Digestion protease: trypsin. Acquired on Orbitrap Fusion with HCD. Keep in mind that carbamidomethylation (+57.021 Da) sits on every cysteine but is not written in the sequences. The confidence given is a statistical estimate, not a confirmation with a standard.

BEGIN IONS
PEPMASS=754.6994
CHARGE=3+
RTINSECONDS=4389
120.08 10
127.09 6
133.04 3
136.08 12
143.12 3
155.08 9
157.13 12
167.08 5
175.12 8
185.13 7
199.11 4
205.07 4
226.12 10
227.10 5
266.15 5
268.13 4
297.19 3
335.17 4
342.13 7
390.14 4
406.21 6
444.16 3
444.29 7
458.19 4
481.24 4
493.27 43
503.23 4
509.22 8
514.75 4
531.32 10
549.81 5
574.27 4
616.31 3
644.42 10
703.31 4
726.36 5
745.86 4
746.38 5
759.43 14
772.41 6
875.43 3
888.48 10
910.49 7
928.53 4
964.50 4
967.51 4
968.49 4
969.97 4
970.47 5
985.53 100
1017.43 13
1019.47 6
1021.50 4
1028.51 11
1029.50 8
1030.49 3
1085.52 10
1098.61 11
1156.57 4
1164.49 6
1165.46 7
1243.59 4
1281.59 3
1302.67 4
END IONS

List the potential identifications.
ALSCAAEEQGM[Oxidation]LPEDLSGVIR (prob. 0.99)

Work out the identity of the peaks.
immonium C(cam): 133.04
a_2: 157.13
y_1: 175.12
b_2: 185.13
int(PE-CO): 199.11
int(GM[Oxidation]): 205.07
int(PE): 227.10
int(PED): 342.13
int(SCAA): 390.14
y_4: 444.29
int(AEEQ): 458.19
y_9^2+: 493.27
b_5: 503.23
y_5: 531.32
y_10^2+: 549.81
b_6: 574.27
y_6: 644.42
b_7: 703.31
y_7: 759.43
y_8: 888.48
y_9-H2O: 967.51
y_9-NH3: 968.49
y_9: 985.53
b_10: 1017.43
y_19-H2O^2+: 1030.49
y_10: 1098.61
b_11: 1164.49
y_12: 1302.67

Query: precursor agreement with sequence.
Referenced to the computed m/z of 754.6962, the error is +4.2 ppm.

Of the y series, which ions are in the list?
y1, y4, y5, y6, y7, y8, y9, y10 and y12.

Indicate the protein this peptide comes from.
Guanine nucleotide-binding protein G(i) subunit alpha-2 (Gnai2, P04897), residues 109 to 129.